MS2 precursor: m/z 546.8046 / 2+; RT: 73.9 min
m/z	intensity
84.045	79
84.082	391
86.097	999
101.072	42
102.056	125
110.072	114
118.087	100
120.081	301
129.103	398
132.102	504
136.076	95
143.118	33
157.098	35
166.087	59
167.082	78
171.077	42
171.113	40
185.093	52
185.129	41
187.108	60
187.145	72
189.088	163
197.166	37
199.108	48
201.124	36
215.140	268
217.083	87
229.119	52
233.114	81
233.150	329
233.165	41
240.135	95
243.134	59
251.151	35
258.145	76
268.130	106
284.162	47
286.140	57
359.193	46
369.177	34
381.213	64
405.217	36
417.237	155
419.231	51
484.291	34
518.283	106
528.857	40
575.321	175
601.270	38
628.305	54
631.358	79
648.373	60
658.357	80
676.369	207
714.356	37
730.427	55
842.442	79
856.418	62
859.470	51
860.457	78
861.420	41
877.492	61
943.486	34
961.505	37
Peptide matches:
#1 KEFGITPSTL 0.99
Modifications: none
Theoretical neutral mass: 1091.5863 Da
Mass error: +7.7 ppm
Cleavages seen: 6 of 9
Source protein: Tigger transposable element-derived protein 6 (TIGD6, Q17RP2)
Position in protein: 35-44
Order not shown by the fragments: K1-E2, G4-I5, P7-S8
Annotated peaks:
  132.102 y1 +L
  233.150 y2 +T
  417.237 y4 +PS
  518.283 y5 +T
  258.145 b2 +KE
  405.217 b3 +F
  575.321 b5 +GI
  676.369 b6 +T
  860.457 b8 +PS
  961.505 b9 +T
  215.140 y2-18
  240.135 b2-18
  658.357 b6-18
  842.442 b8-18
  943.486 b9-18
  648.373 a6
  143.118 int(GI-28)
  157.098 int(PS-28)
  167.082 int(PS-18)
  171.077 int(ST-18)
  171.113 int(GI)
  185.093 int(PS)
  189.088 int(ST)
  199.108 int(TP)
  268.130 int(TPS-18)
  286.140 int(TPS)
  419.231 int(FGIT)
  84.045 immonium E-18
  84.082 immonium K-17
  86.097 immonium L/I
  102.056 immonium E
  120.081 immonium F
Looks chimeric with: SENNRIFTL, charge 2, m/z 547.29; its peaks: b2 217.083, b5 601.270, b6 714.356, b7 861.420, y7 877.492

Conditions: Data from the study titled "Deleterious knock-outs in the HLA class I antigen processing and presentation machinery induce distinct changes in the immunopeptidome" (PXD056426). Sample from Homo sapiens. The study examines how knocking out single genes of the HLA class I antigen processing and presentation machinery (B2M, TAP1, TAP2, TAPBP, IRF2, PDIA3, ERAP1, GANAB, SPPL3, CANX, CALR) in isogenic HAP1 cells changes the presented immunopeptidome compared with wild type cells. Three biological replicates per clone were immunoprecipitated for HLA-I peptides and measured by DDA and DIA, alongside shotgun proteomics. The sample: strain: HAP1; material: cultured cells; extract: HLA class I immunopeptides (W6/32 immunoprecipitation). Peptides analyzed as is, no protease digest. Instrument: Q Exactive HF (fragmentation by HCD).